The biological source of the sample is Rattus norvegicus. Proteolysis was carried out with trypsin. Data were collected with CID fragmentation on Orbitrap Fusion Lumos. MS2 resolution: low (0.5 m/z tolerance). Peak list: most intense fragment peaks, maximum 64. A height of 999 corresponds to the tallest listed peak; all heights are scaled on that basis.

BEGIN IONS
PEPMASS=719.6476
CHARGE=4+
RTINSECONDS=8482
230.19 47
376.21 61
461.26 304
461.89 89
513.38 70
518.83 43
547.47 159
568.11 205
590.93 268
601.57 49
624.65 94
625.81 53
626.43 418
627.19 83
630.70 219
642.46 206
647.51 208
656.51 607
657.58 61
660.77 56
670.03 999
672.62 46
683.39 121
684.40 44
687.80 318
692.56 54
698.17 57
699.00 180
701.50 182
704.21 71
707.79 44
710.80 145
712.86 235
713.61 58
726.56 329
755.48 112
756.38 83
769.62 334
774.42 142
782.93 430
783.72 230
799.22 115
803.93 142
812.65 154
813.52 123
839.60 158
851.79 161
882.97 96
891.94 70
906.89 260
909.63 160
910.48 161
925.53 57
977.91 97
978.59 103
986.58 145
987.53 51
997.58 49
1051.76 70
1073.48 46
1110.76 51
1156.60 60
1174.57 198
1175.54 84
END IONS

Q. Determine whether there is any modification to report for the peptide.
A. Yes, specifically a TMT 6/10/11-plex tag on the N-terminus, a TMT 6/10/11-plex tag on K18 and a TMT 6/10/11-plex tag on K21.

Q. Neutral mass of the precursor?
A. In daltons, 2874.561, from (m/z − 1.00728) × 4.

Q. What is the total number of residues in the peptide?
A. Length: 21 residues.

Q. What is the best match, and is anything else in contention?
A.
1) [+229.1629]-AISWSPDSTHLLSASGDK[+229.1629]TSK[+229.1629] (confident)

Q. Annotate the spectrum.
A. 376.21 y1, 461.26 y4^2, 518.83 y5^2, 547.47 y6^2 or y3-NH3, 568.11 y12^3, 590.93 y7^2, 626.43 y8^2, 630.70 y14^3, 647.51 b10-H2O^2, 656.51 b10^2, 670.03 y9^2, 701.50 y16^3, 712.86 b11^2, 726.56 y10^2, 769.62 b12^2, 774.42 b5, 782.93 y11^2, 803.93 b13-H2O^2, 839.60 b14-H2O^2, 851.79 y12^2, 882.97 b15-H2O^2, 891.94 b15^2, 977.91 b17^2, 986.58 b7, 987.53 b7 isotope, 1051.76 y16^2, 1073.48 b8, 1174.57 b9, 1175.54 b9 isotope

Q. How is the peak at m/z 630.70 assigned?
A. The signal at m/z 630.70 is annotated y14^3: the last 14 residues (STHLLSASGDKTSK), charge 3+.

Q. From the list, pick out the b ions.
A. b5, b7, b8, b9, b10, b11, b12, b15 and b17.

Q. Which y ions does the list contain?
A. y1, y4, y5, y7, y8, y9, y10, y11, y12, y14 and y16.